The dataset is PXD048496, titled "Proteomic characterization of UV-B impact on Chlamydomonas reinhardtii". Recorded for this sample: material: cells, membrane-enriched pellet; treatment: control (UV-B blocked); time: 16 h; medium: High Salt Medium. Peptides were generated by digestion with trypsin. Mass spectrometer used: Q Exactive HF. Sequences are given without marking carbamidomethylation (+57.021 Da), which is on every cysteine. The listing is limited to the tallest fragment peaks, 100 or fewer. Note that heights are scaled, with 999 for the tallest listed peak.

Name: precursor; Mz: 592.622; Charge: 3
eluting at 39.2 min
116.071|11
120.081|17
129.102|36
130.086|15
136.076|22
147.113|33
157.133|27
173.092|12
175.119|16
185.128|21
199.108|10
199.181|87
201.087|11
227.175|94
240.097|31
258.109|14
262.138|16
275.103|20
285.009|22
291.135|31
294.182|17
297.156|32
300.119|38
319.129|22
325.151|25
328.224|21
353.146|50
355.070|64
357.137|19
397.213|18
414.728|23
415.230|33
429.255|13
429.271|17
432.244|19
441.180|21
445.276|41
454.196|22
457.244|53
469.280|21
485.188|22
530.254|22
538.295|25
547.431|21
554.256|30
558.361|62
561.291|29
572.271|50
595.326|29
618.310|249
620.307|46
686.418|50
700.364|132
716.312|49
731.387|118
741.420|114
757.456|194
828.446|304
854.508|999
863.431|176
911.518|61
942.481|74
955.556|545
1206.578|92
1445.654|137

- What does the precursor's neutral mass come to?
  1774.844 Da, which is the difference m/z − 1.00728 multiplied by 3.

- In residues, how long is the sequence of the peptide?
  The peptide has 14 residues.

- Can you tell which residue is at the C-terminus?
  The residue is lysine (K).

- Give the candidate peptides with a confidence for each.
  IAEQEDNLYKDYFK
Est. probability: 0.99
Other possibilities: none

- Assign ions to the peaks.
  immonium F = 120.081 | y1-H2O = 129.102 | y1-NH3 = 130.086 | immonium Y = 136.076 | y1 = 147.113 | a2 = 157.133 | b2 = 185.128 | y2 = 294.182 | y3 = 457.244 | y4 = 572.271 | y5 = 700.364 | y6 = 863.431 | y11-NH3 = 1445.654
Further peaks fit a co-eluting peptide: ILTPAQLQGLK, 2+, precursor 591.37. Ions: b2 = 227.175 | b3 = 328.224 | y4 = 445.276 | y5 = 558.361 | y6 = 686.418 | y7 = 757.456 | y8 = 854.508 | y9 = 955.556